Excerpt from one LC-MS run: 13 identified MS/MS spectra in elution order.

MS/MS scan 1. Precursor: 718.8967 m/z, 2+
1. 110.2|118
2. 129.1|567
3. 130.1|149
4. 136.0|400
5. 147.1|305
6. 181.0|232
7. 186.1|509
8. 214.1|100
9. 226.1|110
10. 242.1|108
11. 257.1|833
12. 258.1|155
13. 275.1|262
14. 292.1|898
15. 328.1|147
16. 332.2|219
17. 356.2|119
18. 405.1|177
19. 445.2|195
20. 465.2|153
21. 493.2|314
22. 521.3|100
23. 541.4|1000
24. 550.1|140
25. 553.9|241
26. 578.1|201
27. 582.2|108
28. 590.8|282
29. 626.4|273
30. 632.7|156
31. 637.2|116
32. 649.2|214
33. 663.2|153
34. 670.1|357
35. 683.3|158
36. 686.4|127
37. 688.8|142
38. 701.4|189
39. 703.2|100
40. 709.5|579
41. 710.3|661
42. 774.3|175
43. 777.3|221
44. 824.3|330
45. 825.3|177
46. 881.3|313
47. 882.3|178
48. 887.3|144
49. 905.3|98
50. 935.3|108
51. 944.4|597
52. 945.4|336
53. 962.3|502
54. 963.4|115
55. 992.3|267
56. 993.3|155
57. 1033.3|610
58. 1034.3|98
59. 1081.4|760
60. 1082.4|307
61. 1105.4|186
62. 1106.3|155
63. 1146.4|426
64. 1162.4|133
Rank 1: ANAVHGLAEEIGKK
Probability correct: 99%
Error: +0.4 ppm
Cleavages seen: 12 of 13
Ion assignments: 541.4 is y10^2 | 257.1 is b3 | 1081.4 is y10 | 944.4 is y9 | 709.5 is prec-18^2 | 129.1 is y1-18 | 186.1 is b2 | 945.4 is y9 M+1 | 493.2 is b5 | 1082.4 is y10 M+1 | 147.1 is y1 | 590.8 is y11^2 | 626.4 is y12^2 | 992.3 is b10 | 275.1 is y2 | 332.2 is y3 | 445.2 is y4 | 1105.4 is b11 | 774.3 is y7 | 683.3 is y13^2 | 993.3 is b10 M+1 | 1106.3 is b11 M+1 | 465.2 is a5 | 663.2 is b7 | 328.1 is a4 | 887.3 is y8 | 550.1 is b6 | 1162.4 is b12 | 686.4 is y6-17 | 356.2 is b4 | 110.2 is Imm-H | 703.2 is y6

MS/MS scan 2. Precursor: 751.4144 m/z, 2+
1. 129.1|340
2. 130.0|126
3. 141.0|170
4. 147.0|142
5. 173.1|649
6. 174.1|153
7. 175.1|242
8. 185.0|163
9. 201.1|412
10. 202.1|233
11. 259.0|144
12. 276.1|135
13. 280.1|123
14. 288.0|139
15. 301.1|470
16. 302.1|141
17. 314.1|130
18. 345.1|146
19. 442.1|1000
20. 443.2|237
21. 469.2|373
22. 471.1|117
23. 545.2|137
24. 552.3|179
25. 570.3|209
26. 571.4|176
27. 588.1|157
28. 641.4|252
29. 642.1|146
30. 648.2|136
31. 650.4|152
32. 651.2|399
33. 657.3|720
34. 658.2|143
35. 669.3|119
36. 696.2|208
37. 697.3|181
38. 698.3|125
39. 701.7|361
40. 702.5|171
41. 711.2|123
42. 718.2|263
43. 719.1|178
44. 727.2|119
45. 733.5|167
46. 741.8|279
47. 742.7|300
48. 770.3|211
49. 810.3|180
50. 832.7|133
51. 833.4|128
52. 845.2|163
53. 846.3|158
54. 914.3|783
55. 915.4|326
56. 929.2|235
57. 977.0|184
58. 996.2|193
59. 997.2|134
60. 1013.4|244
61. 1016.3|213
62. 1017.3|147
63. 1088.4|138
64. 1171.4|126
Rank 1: SLSSNVGSTVKPPTK
Probability correct: 99%
Error: -0.3 ppm
Cleavages seen: 10 of 14
Ion assignments: 442.1 is y4 | 914.3 is y9 | 173.1 is a2 | 201.1 is b2 | 651.2 is y13^2 | 129.1 is y1-18 | 915.4 is y9 M+1 | 1013.4 is y10 | 443.2 is y4 M+1 | 770.3 is y7 | 570.3 is y5 | 552.3 is y5-18 | 588.1 is b6 | 345.1 is y3 | 147.0 is y1 | 288.0 is b3 | 833.4 is b9 | 669.3 is y6 | 471.1 is b5-18

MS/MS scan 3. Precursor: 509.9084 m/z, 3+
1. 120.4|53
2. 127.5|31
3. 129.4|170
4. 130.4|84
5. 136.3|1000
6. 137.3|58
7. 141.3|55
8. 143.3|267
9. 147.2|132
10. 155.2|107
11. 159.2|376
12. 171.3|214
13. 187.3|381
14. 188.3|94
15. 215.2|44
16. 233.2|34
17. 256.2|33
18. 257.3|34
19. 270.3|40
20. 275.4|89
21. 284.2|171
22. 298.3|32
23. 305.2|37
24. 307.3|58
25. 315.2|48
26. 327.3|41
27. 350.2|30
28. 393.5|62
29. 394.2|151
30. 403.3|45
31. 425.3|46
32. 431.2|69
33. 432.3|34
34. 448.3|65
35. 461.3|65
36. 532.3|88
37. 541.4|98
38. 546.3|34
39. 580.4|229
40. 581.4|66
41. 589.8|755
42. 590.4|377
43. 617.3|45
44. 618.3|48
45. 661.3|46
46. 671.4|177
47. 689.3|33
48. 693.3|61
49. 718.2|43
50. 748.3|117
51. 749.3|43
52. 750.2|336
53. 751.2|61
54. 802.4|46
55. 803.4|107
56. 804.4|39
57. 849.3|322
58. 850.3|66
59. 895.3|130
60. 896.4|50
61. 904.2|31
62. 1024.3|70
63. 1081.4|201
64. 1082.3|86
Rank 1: DAYPGEFSEAWKK
Probability correct: 99%
Error: -0.5 ppm
Cleavages seen: 10 of 12
Ion assignments: 136.3 is Imm-Y | 589.8 is y10^2 | 187.3 is b2 | 159.2 is Imm-W | 849.3 is b8-18 | 1081.4 is y9 | 671.4 is y11^2 | 147.2 is y1 | 895.3 is y7 | 748.3 is y6 | 541.4 is y9^2 | 275.4 is y2 | 532.3 is y4 | 1082.3 is y9 M+1 | 850.3 is b8-18 M+1 | 461.3 is y3 | 896.4 is y7 M+1 | 661.3 is y5 | 749.3 is y6 M+1 | 257.3 is y2-18 | 350.2 is b3

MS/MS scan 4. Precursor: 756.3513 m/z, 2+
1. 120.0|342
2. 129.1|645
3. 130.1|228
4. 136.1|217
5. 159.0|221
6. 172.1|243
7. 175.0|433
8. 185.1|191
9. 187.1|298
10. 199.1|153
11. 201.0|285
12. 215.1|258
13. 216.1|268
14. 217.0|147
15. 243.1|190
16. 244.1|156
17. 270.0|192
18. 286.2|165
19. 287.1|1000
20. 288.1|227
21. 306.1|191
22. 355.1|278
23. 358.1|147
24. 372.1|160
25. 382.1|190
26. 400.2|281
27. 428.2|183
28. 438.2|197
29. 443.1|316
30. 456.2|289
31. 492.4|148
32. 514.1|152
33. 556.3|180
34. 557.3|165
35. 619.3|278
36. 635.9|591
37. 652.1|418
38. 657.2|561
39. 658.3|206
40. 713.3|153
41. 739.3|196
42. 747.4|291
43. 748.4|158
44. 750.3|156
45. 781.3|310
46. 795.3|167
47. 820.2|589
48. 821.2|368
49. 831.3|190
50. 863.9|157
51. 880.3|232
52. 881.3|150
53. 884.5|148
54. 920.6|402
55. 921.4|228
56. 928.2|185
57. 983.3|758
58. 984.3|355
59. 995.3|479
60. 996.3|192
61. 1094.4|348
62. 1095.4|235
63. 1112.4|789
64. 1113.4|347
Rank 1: GNDIEYYTIHMR
Probability correct: 99%
Error: +0.4 ppm
Cleavages seen: 10 of 11
Ion assignments: 287.1 is b3 | 1112.4 is y8 | 983.3 is y7 | 820.2 is y6 | 657.2 is y5 | 175.0 is y1 | 821.2 is y6 M+1 | 984.3 is y7 M+1 | 1113.4 is y8 M+1 | 443.1 is y3 | 747.4 is prec-18^2 | 400.2 is b4 | 172.1 is b2 | 136.1 is Imm-Y | 658.3 is y5 M+1 | 270.0 is b3-17 | 306.1 is y2 | 382.1 is b4-18 | 556.3 is y4 | 372.1 is a4 | 492.4 is y7^2

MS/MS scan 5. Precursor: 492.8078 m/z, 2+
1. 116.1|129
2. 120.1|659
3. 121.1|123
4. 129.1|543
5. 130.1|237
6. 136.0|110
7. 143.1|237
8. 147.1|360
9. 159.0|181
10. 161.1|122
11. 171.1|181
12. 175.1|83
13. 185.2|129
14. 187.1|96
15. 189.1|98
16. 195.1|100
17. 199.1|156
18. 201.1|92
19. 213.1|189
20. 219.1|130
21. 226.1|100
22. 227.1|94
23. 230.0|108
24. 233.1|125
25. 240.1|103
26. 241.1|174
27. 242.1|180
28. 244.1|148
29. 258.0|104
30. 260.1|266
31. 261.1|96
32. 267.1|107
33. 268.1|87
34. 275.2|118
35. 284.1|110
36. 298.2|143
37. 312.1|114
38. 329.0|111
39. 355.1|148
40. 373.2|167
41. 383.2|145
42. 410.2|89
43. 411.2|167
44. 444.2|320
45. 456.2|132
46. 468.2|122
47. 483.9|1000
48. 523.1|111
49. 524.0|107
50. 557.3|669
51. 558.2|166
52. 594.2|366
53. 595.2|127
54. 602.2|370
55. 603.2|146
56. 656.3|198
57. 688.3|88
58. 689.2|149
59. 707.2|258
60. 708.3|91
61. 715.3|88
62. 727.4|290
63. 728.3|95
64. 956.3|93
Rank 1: QEAVLALIK
Probability correct: 99%
Error: -0.5 ppm
Cleavages seen: 7 of 8
Ion assignments: 483.9 is prec-18^2 | 557.3 is y5 | 129.1 is y1-18 | 594.2 is b6-18 | 147.1 is y1 | 444.2 is y4 | 727.4 is y7 | 260.1 is y2 | 707.2 is b7-18 | 656.3 is y6 | 242.1 is y2-18 | 241.1 is b2-17 | 373.2 is y3 | 558.2 is y5 M+1 | 355.1 is y3-18 | 312.1 is b3-17 | 523.1 is b5-18 | 329.0 is b3 | 230.0 is a2 | 258.0 is b2 | 240.1 is b2-18 | 728.3 is y7 M+1 | 410.2 is b4-18

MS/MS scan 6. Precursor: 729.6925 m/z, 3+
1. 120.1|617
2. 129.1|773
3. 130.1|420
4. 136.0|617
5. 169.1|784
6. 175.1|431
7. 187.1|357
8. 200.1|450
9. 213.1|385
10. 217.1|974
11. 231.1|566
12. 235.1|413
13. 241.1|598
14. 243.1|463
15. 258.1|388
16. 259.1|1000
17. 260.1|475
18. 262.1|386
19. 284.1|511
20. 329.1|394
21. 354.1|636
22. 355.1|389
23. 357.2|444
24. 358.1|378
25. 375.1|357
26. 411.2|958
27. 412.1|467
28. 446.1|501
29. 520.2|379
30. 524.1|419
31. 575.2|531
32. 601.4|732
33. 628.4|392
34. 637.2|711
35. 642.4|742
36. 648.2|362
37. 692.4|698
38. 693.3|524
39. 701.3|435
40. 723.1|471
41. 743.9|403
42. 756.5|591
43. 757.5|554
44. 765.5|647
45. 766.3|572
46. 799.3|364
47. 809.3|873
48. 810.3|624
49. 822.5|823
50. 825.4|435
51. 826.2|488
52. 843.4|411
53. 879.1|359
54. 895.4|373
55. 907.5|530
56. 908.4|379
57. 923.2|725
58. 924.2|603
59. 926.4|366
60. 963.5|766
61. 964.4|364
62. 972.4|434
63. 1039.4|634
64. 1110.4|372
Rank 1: IMQEAQNMMALTHTETPLK
Probability correct: 99%
Error: +1.0 ppm
Cleavages seen: 7 of 18
Ion assignments: 217.1 is a2 | 1039.4 is y9 | 575.2 is b10^2 | 357.2 is y3 | 825.4 is y7 | 701.3 is b6 | 972.4 is y17^2 | 843.4 is y15^2 | 743.9 is y13^2 | 520.2 is y9^2 | 926.4 is y8

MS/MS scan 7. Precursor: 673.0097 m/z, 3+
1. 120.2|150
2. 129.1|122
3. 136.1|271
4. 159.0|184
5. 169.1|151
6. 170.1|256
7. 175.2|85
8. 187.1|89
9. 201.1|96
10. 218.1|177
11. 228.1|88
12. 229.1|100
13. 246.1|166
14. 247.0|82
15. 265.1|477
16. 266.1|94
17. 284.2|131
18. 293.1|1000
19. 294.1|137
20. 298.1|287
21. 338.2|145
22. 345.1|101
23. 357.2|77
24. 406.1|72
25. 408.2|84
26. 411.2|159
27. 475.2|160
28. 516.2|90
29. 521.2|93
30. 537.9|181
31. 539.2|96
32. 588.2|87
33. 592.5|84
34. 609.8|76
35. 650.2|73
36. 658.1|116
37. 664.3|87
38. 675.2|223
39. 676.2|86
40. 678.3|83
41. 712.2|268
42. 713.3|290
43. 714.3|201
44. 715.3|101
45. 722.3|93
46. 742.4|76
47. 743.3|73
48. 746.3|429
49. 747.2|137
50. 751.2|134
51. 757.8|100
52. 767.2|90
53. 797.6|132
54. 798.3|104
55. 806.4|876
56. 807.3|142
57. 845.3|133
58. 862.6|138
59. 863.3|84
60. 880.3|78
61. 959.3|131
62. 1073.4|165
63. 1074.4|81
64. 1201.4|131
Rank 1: YEIPAEIQNNVASLHYR
Probability correct: 99%
Error: +0.4 ppm
Cleavages seen: 15 of 16
Ion assignments: 293.1 is b2 | 806.4 is y14^2 | 265.1 is a2 | 746.3 is y6 | 136.1 is Imm-Y | 675.2 is y5 | 1073.4 is y9 | 475.2 is y3 | 338.2 is y2 | 747.2 is y6 M+1 | 845.3 is y7 | 959.3 is y8 | 1201.4 is y10 | 658.1 is y11^2 | 757.8 is y13^2 | 722.3 is y12^2 | 588.2 is y4 | 676.2 is y5 M+1 | 175.2 is y1 | 863.3 is y15^2 | 1074.4 is y9 M+1 | 406.1 is b3

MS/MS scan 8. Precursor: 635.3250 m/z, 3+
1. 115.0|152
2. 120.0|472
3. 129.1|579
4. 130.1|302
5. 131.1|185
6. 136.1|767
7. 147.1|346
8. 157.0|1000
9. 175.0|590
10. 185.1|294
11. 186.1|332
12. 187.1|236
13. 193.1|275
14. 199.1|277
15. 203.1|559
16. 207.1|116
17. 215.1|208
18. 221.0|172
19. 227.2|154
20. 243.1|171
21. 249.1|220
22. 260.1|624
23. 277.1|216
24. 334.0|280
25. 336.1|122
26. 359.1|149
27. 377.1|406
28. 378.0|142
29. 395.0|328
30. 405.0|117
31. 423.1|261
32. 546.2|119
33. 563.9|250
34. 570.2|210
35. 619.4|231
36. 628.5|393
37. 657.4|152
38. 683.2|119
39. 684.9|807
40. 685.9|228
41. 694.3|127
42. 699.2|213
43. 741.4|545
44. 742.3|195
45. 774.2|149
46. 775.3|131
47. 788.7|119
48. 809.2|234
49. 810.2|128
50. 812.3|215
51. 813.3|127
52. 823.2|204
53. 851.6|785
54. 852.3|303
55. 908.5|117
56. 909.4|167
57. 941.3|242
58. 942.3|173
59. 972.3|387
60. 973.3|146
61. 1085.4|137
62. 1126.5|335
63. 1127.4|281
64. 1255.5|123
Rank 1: SDGYILEGKELEFYLK
Probability correct: 99%
Error: -4.4 ppm
Cleavages seen: 10 of 15
Ion assignments: 684.9 is y11^2 | 851.6 is y14^2 | 136.1 is Imm-Y | 260.1 is b3 or y2 | 175.0 is a2 | 129.1 is y1-18 | 203.1 is b2 | 741.4 is b13^2 or y12^2 | 120.0 is Imm-F | 628.5 is y10^2 | 147.1 is y1 | 1126.5 is y9 | 185.1 is b2-18 | 1127.4 is y9 M+1 | 423.1 is b4 | 563.9 is y9^2 | 619.4 is y10-18^2 | 812.3 is y6 | 699.2 is y5 | 570.2 is y4 | 823.2 is y13^2 or b14^2 | 243.1 is y2-17 | 909.4 is y15^2 | 813.3 is y6 M+1 | 405.0 is b4-18

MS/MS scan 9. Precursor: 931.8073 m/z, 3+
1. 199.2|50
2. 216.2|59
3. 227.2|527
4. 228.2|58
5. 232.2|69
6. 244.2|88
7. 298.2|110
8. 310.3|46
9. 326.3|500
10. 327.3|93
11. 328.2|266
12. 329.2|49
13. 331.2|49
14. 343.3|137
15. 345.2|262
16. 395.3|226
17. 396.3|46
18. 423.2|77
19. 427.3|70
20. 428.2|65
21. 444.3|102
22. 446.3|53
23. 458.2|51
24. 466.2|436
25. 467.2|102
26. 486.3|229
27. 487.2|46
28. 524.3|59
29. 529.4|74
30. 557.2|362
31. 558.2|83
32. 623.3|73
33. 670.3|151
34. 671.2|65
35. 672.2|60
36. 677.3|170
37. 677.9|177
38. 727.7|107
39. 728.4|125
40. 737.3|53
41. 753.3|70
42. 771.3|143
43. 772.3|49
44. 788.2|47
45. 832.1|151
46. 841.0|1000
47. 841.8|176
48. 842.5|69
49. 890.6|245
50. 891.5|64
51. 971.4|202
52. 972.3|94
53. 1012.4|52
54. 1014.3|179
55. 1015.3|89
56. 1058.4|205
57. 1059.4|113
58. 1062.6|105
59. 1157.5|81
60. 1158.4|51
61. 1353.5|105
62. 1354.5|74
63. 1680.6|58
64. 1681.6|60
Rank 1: (ac)-ALVC(cam)ALTNEVPETPVVSPHSGAVFEK
Probability correct: 99%
Error: -1.9 ppm
Cleavages seen: 14 of 25
Ion assignments: 841.0 is y16^2 | 227.2 is b2 | 326.3 is b3 | 557.2 is b5 | 890.6 is y17^2 | 486.3 is b4 or y9^2 | 1058.4 is y10 | 971.4 is y9 | 1014.3 is b9 | 677.3 is y13^2 | 670.3 is b6 | 832.1 is y16-18^2 | 771.3 is b7 | 1059.4 is y10 M+1 | 298.2 is a3 | 727.7 is y14^2 | 1353.5 is y13 | 1062.6 is y20^2 | 972.3 is y9 M+1 | 1015.3 is b9 M+1 | 558.2 is b5 M+1 | 1157.5 is y11 | 423.2 is y3 | 1354.5 is y13 M+1 | 753.3 is b7-18 | 671.2 is b6 M+1 | 1681.6 is y16 M+1 | 1680.6 is y16 | 737.3 is y7 | 1012.4 is y19^2 | 458.2 is a4 | 1158.4 is y11 M+1 | 199.2 is a2 | 772.3 is b7 M+1

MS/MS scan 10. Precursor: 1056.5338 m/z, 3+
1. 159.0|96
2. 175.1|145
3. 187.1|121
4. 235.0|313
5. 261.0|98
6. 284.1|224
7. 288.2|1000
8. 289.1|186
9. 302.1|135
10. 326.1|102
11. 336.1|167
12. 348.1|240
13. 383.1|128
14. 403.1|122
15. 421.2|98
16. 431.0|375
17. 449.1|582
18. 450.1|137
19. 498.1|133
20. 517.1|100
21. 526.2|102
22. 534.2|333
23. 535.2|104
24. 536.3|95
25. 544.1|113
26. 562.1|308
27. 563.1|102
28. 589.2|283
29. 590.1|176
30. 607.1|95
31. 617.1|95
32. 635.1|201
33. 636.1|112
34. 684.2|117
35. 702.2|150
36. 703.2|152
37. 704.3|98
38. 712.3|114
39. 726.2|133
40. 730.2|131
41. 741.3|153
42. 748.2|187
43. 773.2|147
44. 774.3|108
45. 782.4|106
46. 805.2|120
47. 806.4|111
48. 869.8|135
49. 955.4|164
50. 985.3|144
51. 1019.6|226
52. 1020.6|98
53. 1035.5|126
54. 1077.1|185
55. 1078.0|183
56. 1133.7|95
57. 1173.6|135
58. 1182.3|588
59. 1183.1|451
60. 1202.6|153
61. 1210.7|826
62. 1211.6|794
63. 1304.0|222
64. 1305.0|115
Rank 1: ITSM(ox)LWGPLDETIITGHDNGNIAIWDIR
Probability correct: 99%
Error: +1.2 ppm
Cleavages seen: 16 of 27
Ion assignments: 288.2 is y2 | 1210.7 is y22^2 | 1182.3 is y21^2 | 449.1 is b4 | 534.2 is a5 | 562.1 is b5 | 589.2 is y4 | 1019.6 is y18^2 | 284.1 is b3-18 | 748.2 is b6 | 1077.1 is y19^2 | 955.4 is y17^2 | 702.2 is y5 | 773.2 is y6 | 175.1 is y1 | 985.3 is y26^3 | 450.1 is b4 M+1 | 302.1 is b3 | 730.2 is b6-18 | 403.1 is y3 | 187.1 is a2 | 805.2 is b7 | 712.3 is y12^2 or y19-18^3 | 782.4 is y14-18^2 or y21-18^3 | 563.1 is b5 M+1 | 421.2 is a4 | 159.0 is Imm-W | 1133.7 is y20^2

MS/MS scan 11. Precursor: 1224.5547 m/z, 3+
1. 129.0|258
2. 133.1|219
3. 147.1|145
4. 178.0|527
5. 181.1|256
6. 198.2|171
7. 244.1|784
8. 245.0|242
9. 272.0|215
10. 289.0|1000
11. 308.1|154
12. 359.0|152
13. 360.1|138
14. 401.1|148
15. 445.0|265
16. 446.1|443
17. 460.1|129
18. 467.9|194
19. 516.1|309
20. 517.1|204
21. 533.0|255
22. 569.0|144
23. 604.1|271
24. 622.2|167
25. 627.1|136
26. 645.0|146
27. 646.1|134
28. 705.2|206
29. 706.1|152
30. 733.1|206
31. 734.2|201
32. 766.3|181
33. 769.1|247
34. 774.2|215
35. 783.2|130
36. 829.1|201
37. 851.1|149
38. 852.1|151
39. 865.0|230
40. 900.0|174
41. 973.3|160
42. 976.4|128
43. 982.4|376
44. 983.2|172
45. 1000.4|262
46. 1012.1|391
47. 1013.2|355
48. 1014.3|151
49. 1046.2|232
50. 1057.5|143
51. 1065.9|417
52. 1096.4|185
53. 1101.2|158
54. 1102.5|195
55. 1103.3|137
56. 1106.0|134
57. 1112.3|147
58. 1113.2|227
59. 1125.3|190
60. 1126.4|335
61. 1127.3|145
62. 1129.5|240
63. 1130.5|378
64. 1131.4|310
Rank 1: C(cam)QPFAEAGAEVKDTPM(ox)DVVEAADVIFC(cam)C(cam)VSDPK
Probability correct: 99%
Error: +3.4 ppm
Cleavages seen: 13 of 32
Ion assignments: 289.0 is b2 | 244.1 is y2 | 446.1 is y4 | 1012.1 is y8 | 982.4 is b18^2 | 516.1 is b4-17 | 604.1 is b5 | 129.0 is y1-18 | 533.0 is b4 | 272.0 is b2-17 | 733.1 is b6 | 705.2 is y6 | 1125.3 is y9 | 359.0 is y3 | 645.0 is b12^2 | 147.1 is y1

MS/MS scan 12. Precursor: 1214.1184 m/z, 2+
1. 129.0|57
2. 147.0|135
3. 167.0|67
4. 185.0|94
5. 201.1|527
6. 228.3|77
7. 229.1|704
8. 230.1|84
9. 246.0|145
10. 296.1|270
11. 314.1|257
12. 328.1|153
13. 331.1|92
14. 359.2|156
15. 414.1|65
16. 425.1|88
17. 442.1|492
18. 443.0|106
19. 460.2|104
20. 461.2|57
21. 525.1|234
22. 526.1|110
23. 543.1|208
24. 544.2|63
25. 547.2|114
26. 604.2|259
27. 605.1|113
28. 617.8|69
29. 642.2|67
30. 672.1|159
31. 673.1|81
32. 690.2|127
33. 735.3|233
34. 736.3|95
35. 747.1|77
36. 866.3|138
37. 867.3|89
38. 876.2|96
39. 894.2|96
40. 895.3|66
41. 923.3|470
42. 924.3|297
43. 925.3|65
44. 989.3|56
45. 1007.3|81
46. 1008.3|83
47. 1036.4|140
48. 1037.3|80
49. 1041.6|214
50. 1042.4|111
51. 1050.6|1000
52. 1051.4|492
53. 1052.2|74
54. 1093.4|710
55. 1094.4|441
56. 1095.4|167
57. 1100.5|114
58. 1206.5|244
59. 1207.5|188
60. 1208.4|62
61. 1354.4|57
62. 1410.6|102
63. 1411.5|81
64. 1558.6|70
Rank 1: DIVPSEQTFGFLGLGMMGSTIVK
Probability correct: 99%
Error: -0.1 ppm
Cleavages seen: 16 of 22
Ion assignments: 1050.6 is y20^2 | 1093.4 is y11 | 229.1 is b2 | 201.1 is a2 | 923.3 is y9 | 1094.4 is y11 M+1 | 924.3 is y9 M+1 | 604.2 is y6 | 1206.5 is y12 | 735.3 is y7 | 1041.6 is y20-18^2 | 1207.5 is y12 M+1 | 359.2 is y3 | 328.1 is b3 | 246.0 is y2 | 1036.4 is y10 | 866.3 is y8 | 147.0 is y1 | 547.2 is y5 | 1100.5 is y21^2 | 605.1 is y6 M+1 | 460.2 is y4 | 1410.6 is y14 | 736.3 is y7 M+1 | 867.3 is y8 M+1 | 425.1 is b4 | 1411.5 is y14 M+1 | 1037.3 is y10 M+1 | 129.0 is y1-18 | 989.3 is a9

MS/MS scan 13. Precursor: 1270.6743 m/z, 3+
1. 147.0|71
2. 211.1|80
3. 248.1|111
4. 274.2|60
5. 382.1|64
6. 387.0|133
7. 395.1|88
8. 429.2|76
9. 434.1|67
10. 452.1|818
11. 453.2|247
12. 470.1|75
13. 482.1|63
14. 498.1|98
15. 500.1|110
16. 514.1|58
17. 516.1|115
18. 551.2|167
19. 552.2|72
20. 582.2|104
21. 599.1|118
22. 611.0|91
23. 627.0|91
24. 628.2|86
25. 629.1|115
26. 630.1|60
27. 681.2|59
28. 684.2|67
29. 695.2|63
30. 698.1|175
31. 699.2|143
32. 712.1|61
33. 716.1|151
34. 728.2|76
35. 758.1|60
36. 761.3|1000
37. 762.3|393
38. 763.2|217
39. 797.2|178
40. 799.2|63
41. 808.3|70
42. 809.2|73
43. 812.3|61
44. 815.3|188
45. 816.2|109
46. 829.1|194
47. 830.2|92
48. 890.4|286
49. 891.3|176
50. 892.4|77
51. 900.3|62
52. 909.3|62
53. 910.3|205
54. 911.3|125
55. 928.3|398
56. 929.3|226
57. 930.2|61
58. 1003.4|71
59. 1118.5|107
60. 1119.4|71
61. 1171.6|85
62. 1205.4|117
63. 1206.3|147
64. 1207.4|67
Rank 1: ISEGLEEAVPNLGSIILTGNNLQELSDLEPLVGFTK
Probability correct: 90%
Error: +0.6 ppm
Cleavages seen: 16 of 35
Ion assignments: 761.3 is y7 | 452.1 is y4 | 928.3 is b9 | 762.3 is y7 M+1 | 890.4 is y8 | 453.2 is y4 M+1 | 929.3 is b9 M+1 | 910.3 is b9-18 | 829.1 is b8 | 891.3 is y8 M+1 | 551.2 is y5 | 387.0 is b4 | 911.3 is b9-18 M+1 | 1205.4 is y11 | 629.1 is b6 | 248.1 is y2 | 500.1 is b5 | 1118.5 is y10 | 830.2 is b8 M+1 | 395.1 is y3 | 552.2 is y5 M+1 | 147.0 is y1 | 1003.4 is y9 | 1119.4 is y10 M+1 | 434.1 is y4-18 | 482.1 is b5-18 | 900.3 is a9 | 758.1 is b7 | 630.1 is b6 M+1

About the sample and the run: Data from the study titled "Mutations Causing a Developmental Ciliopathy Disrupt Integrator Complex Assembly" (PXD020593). The study covers Drosophila melanogaster and Homo sapiens. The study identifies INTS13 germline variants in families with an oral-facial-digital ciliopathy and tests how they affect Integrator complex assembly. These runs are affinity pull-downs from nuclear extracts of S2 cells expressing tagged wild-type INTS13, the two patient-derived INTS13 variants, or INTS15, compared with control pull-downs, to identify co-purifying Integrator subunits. Conditions of this sample: strain: S2. Enzymatic digestion was performed using trypsin. The mass spectrometer was Orbitrap Fusion. Fragments were measured at unit resolution, so match them within 0.5 m/z.